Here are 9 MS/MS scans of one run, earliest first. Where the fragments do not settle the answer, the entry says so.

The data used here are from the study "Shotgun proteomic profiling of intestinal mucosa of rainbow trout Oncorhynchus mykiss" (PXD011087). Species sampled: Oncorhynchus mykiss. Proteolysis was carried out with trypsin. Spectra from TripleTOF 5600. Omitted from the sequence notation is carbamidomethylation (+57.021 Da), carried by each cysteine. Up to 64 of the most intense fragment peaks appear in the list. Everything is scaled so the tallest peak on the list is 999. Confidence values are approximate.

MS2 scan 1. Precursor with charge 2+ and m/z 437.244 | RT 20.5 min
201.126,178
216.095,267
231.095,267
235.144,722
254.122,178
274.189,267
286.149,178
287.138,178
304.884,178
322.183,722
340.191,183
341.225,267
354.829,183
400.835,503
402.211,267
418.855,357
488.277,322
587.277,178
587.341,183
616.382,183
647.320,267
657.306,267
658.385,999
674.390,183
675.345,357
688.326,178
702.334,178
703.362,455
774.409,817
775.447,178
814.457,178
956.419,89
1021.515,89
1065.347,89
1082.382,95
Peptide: TNAVALER
Reliability: tentative
Observed mass: 872.473 Da
Peak labels: {"488.277": "y4", "587.341": "y5", "658.385": "y6", "216.095": "b2", "287.138": "b3", "286.149": "y2-H2O"}

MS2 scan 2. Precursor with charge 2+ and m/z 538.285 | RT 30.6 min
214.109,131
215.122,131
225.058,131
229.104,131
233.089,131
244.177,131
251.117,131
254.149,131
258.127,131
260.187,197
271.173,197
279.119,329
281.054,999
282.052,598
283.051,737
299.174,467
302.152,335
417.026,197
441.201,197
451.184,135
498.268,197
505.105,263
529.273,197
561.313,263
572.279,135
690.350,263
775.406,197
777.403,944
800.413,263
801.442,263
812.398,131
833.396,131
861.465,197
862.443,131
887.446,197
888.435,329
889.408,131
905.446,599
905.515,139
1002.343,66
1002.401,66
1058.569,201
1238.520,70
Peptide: no confident match
Observed mass: 1074.555 Da

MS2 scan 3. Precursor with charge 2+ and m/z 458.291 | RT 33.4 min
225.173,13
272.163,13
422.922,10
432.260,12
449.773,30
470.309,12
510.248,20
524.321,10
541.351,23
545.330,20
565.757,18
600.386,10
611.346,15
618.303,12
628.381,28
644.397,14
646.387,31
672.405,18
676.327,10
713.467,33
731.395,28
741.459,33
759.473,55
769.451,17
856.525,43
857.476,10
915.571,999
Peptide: RLTVASLR
Reliability: confident
Intensity explained: 85%
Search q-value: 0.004
Observed mass: 914.567 Da
Peak labels: {"545.330": "y5", "646.387": "y6", "759.473": "y7", "470.309": "b4", "541.351": "b5", "628.381": "b6", "741.459": "b7", "524.321": "b5-NH3", "611.346": "b6-NH3", "600.386": "a6", "713.467": "a7", "449.773": "precursor-NH3++", "915.571": "precursor"}

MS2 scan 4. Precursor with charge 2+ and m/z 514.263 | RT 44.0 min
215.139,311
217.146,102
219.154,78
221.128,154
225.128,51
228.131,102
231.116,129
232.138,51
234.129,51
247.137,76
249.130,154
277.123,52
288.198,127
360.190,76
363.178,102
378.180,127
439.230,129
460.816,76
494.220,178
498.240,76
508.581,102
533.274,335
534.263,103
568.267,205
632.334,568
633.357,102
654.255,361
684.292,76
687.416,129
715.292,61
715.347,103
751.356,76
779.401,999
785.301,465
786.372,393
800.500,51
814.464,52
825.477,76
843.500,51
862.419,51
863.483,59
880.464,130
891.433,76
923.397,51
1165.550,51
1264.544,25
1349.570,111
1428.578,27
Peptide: FTFVETQR
Reliability: fairly confident
Intensity explained: 34%
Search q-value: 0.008
Observed mass: 1026.511 Da
Peak labels: {"533.274": "y4", "632.334": "y5", "779.401": "y6", "880.464": "y7", "231.116": "b2-H2O", "378.180": "b3-H2O", "221.128": "a2"}

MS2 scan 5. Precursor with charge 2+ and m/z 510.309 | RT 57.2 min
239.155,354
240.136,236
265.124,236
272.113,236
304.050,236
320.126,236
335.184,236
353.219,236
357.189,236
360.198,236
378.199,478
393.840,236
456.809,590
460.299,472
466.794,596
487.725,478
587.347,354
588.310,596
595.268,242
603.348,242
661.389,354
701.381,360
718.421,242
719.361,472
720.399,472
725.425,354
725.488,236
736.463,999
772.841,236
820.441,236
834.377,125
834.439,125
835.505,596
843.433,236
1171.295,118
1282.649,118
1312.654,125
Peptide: unidentified
Observed mass: 1018.603 Da

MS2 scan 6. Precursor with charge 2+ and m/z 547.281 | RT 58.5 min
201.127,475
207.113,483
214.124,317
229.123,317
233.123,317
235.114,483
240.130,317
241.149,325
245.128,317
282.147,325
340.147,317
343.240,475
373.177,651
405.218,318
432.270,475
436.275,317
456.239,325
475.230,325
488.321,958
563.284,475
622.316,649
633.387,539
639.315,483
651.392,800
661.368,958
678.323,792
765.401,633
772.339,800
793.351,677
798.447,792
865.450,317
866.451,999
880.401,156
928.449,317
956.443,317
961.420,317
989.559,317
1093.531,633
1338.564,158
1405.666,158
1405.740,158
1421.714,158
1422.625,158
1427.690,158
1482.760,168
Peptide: none found
Observed mass: 1092.547 Da

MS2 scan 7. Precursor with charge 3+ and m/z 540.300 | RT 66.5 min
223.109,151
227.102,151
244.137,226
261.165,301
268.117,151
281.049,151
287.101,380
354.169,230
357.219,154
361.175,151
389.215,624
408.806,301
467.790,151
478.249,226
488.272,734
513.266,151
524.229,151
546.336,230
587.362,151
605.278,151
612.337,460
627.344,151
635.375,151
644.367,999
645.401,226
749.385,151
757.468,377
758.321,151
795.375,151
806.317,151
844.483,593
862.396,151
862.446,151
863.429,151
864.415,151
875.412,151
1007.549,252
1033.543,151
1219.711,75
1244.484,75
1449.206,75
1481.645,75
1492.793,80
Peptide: DNGIIVYSIGVVGANK
Reliability: confident
Intensity explained: 44%
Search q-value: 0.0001
Observed mass: 1617.878 Da
Peak labels: {"389.215": "y4", "587.362": "y6", "644.367": "y7", "757.468": "y8", "844.483": "y9", "1007.549": "y10", "1219.711": "y12", "287.101": "b3", "513.266": "b5", "612.337": "b6", "862.446": "b8", "627.344": "y7-NH3"}

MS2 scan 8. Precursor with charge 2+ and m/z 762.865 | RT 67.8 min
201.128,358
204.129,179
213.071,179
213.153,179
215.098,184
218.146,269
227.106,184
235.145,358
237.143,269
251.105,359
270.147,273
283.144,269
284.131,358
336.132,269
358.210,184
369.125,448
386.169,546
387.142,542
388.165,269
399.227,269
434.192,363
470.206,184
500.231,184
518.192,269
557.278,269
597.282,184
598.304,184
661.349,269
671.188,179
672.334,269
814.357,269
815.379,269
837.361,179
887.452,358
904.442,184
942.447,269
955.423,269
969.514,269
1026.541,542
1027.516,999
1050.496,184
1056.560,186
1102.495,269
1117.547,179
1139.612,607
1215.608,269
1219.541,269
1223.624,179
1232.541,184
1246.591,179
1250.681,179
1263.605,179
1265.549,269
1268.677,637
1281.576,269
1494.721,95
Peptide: unidentified
Observed mass: 1523.715 Da

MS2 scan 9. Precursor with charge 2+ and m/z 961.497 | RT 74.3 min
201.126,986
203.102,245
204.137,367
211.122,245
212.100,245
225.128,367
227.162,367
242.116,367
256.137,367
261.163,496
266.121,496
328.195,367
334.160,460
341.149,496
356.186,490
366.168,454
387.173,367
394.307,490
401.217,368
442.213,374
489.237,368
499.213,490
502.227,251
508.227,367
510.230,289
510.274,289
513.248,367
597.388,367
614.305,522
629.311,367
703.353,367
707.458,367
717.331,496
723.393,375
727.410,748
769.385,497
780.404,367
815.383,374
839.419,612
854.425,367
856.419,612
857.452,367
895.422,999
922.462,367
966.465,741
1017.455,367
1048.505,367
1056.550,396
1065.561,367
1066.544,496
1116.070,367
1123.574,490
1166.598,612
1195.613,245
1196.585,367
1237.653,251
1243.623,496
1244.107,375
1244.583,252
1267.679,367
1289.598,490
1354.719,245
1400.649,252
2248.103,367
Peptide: unknown
Observed mass: 1920.979 Da